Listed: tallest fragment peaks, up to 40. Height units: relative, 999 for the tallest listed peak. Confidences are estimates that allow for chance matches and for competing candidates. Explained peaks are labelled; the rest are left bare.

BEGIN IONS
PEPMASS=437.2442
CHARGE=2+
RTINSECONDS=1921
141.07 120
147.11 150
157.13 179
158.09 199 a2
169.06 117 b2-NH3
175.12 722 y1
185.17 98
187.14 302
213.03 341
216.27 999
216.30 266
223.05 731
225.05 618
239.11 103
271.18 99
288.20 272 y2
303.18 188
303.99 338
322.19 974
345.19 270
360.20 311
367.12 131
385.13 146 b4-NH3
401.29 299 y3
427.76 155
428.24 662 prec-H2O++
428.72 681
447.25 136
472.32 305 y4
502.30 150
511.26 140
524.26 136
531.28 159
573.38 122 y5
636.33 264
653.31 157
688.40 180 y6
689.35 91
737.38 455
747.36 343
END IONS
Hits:
* QGDTALLR, 0.99
Mods: none
Error: +2.6 ppm
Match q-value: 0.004
Source protein: Neuronal growth regulator 1 (negr1, A0A8M3B3I9)
Organism: Danio rerio
Measured neutral mass: 872.474 Da

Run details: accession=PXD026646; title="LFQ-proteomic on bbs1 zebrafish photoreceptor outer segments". The sample derives from Danio rerio. Conditions of this sample: material: photoreceptor outer segments (retina); genotype: bbs1 knockout; time: adult, 5 months; extract: sucrose gradient enriched outer segments. Protein digestion was performed with trypsin. Measured on Q Exactive HF (HCD).